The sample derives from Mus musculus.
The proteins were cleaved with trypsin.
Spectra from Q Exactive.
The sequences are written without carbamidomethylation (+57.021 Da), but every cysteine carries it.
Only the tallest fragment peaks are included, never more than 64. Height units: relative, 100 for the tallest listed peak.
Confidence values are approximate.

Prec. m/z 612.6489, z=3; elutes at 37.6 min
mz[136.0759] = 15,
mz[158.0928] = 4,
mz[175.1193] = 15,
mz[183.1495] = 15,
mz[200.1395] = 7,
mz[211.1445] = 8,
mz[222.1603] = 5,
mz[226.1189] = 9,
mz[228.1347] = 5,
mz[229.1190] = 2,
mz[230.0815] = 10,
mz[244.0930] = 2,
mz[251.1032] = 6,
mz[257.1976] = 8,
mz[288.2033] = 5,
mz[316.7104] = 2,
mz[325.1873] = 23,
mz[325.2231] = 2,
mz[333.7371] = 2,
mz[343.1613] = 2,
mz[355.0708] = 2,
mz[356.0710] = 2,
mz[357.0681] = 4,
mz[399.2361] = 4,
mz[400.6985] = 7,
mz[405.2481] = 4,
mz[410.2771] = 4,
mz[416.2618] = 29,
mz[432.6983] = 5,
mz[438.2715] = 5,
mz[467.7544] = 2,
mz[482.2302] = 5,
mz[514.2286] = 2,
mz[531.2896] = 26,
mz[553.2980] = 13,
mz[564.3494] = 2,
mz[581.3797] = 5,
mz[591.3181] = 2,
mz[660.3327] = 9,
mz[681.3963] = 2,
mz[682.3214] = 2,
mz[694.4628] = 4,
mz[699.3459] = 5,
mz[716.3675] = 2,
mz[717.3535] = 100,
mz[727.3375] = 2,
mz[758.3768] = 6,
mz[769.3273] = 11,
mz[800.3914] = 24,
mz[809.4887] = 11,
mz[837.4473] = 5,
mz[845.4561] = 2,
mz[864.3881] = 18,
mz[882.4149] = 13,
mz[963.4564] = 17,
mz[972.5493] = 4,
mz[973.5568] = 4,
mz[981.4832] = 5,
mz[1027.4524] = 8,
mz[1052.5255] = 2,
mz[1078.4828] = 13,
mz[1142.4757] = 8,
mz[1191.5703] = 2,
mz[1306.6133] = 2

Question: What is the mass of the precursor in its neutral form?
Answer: That works out to 1834.925 Da: (m/z − 1.00728) × 3.

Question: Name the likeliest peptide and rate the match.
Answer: KKPLNIDYM[+15.9949]GEDQLR
ID confidence: firm, 99%

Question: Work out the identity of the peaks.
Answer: 136.08: imm Y; 158.09: y1-NH3+; 175.12: y1+; 183.15: int(PL-CO); 200.14: int(LN-CO); 211.14: int(PL); 228.13: int(LN); 229.12: int(ID); 244.09: int(DQ); 257.20: b2+; 288.20: y2+; 325.19: int(PLN); 343.16: int(NID); 399.24: y3-NH3+; 400.70: y7-CH4SO++; 405.25: b7++; 416.26: y3+; 432.70: y7++; 438.27: int(PLNI); 482.23: y8-CH4SO++; 514.23: y8++; 531.29: y4+; 553.30: int(PLNID); 564.35: b5-NH3+; 581.38: b5+; 591.32: prec-CH4SO+++; 660.33: y5+; 694.46: b6+; 699.35: y6-H2O+; 717.35: y6+; 800.39: y7-CH4SO+; 809.49: b7+; 864.39: y7+; 963.46: y8-CH4SO+; 972.55: b8+; 973.56: b8+ isotope; 1027.45: y8+; 1078.48: y9-CH4SO+; 1142.48: y9+; 1191.57: y10-CH4SO+

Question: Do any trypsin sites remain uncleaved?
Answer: 1 missed, following K1.